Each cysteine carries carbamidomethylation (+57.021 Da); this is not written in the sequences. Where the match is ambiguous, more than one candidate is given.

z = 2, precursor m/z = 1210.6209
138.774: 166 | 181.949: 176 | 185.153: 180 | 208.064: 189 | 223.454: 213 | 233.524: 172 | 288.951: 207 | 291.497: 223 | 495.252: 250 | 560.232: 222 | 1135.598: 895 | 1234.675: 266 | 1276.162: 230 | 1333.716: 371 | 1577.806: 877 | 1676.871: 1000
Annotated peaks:
| m/z | ion |
|---|---|
| 1135.598 | y11 |
| 1234.675 | y12 |
| 1577.806 | y15 |
| 1676.871 | y16 |
Putative peptide: AGQTCLIVEDVVTSGSSVLETVR (0.60); alternatively something else (0.40)
Neutral mass: 2419.227 Da

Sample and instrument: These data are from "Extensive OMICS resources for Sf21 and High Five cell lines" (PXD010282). The study's record names Spodoptera frugiperda and Trichoplusia ni. Sample details: strain: High Five; material: cells; extract: tryptic peptides, high pH reversed-phase prefractionated; method: MaxQuant Andromeda peak list, HCD FTMS. Cleavage enzyme: trypsin. Peaks come from MaxQuant's processed lists, in which most multiply charged fragments are given as 1+.